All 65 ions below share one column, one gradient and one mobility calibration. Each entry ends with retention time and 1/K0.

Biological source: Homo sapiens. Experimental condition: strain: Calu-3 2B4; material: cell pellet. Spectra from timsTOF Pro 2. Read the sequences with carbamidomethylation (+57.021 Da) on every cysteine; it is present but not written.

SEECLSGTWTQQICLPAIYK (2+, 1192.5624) RT 47.4 min; 1/K0 = 1.274
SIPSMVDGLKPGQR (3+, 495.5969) RT 30.0 min; 1/K0 = 0.820
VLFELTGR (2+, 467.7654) RT 36.4 min; 1/K0 = 0.811
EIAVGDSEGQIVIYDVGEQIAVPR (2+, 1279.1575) RT 49.4 min; 1/K0 = 1.337
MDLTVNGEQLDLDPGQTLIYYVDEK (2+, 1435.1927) RT 52.9 min; 1/K0 = 1.428
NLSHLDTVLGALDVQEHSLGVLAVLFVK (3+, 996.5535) RT 56.5 min; 1/K0 = 1.102
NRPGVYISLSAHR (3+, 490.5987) RT 20.9 min; 1/K0 = 0.812
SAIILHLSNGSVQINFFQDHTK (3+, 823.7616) RT 43.7 min; 1/K0 = 1.065
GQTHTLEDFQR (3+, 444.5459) RT 17.5 min; 1/K0 = 0.722
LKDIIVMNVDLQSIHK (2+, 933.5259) RT 39.2 min; 1/K0 = 1.219
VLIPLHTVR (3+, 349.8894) RT 27.9 min; 1/K0 = 0.753
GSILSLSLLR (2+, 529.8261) RT 45.9 min; 1/K0 = 0.889
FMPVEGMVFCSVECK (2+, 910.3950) RT 45.5 min; 1/K0 = 1.133
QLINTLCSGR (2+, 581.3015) RT 26.0 min; 1/K0 = 0.881
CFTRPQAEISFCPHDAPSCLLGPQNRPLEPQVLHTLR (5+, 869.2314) RT 41.0 min; 1/K0 = 1.097
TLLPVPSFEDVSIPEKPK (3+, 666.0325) RT 45.2 min; 1/K0 = 0.937
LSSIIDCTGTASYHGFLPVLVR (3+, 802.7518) RT 47.5 min; 1/K0 = 1.072
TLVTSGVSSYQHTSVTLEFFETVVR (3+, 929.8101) RT 49.7 min; 1/K0 = 1.154
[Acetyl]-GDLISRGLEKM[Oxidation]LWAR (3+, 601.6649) RT 39.1 min; 1/K0 = 0.867
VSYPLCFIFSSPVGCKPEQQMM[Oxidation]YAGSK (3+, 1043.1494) RT 47.6 min; 1/K0 = 1.078
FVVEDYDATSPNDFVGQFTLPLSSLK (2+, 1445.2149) RT 54.2 min; 1/K0 = 1.395
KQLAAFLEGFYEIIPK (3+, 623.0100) RT 52.4 min; 1/K0 = 0.920
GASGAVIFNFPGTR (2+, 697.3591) RT 41.4 min; 1/K0 = 0.977
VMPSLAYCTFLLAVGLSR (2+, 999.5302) RT 56.4 min; 1/K0 = 1.186
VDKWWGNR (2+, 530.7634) RT 19.2 min; 1/K0 = 0.847
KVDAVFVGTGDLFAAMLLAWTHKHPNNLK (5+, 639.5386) RT 51.9 min; 1/K0 = 0.926
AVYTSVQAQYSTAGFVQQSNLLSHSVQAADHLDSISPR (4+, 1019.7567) RT 45.2 min; 1/K0 = 1.195
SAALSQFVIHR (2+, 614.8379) RT 29.5 min; 1/K0 = 0.930
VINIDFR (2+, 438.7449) RT 33.2 min; 1/K0 = 0.791
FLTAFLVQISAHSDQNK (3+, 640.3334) RT 44.5 min; 1/K0 = 0.903
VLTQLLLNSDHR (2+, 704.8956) RT 33.2 min; 1/K0 = 1.029
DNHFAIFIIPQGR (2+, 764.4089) RT 44.3 min; 1/K0 = 1.030
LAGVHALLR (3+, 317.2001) RT 23.6 min; 1/K0 = 0.734
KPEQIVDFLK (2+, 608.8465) RT 34.1 min; 1/K0 = 0.964
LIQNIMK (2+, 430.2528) RT 24.3 min; 1/K0 = 0.785
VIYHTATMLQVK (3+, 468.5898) RT 26.7 min; 1/K0 = 0.788
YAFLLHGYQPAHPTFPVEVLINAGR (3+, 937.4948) RT 48.3 min; 1/K0 = 1.098
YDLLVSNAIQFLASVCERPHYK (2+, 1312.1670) RT 52.1 min; 1/K0 = 1.470
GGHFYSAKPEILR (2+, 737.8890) RT 21.5 min; 1/K0 = 0.999
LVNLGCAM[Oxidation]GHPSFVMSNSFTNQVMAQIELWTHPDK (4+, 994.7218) RT 54.1 min; 1/K0 = 1.090
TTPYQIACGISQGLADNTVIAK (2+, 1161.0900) RT 47.9 min; 1/K0 = 1.246
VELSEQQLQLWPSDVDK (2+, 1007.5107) RT 44.5 min; 1/K0 = 1.203
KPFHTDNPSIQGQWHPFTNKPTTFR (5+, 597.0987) RT 29.5 min; 1/K0 = 0.908
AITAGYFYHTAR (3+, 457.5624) RT 25.9 min; 1/K0 = 0.736
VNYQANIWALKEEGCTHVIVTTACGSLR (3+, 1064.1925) RT 40.6 min; 1/K0 = 1.195
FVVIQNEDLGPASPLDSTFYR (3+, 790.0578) RT 47.9 min; 1/K0 = 0.924
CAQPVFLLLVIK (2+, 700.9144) RT 53.1 min; 1/K0 = 0.982
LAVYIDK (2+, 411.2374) RT 24.7 min; 1/K0 = 0.751
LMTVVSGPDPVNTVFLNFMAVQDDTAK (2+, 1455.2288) RT 55.8 min; 1/K0 = 1.416
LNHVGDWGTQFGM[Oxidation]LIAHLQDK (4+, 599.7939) RT 47.2 min; 1/K0 = 0.878
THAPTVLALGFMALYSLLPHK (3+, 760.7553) RT 57.6 min; 1/K0 = 1.061
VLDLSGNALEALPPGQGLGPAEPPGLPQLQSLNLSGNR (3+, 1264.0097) RT 53.2 min; 1/K0 = 1.173
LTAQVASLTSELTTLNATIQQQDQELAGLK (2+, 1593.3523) RT 54.8 min; 1/K0 = 1.485
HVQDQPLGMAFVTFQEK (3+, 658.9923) RT 41.9 min; 1/K0 = 0.955
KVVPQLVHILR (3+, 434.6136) RT 28.8 min; 1/K0 = 0.781
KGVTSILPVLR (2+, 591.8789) RT 36.5 min; 1/K0 = 0.956
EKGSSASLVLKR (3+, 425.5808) RT 11.8 min; 1/K0 = 0.766
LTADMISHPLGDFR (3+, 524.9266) RT 38.8 min; 1/K0 = 0.872
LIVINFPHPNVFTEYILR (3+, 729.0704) RT 52.4 min; 1/K0 = 0.896
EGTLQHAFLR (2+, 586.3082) RT 23.7 min; 1/K0 = 0.893
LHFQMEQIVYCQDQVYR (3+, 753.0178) RT 40.0 min; 1/K0 = 0.925
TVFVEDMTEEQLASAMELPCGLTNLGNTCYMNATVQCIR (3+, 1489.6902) RT 55.0 min; 1/K0 = 1.293
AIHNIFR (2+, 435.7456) RT 17.2 min; 1/K0 = 0.793
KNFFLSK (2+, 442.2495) RT 18.7 min; 1/K0 = 0.775
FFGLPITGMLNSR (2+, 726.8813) RT 51.3 min; 1/K0 = 1.015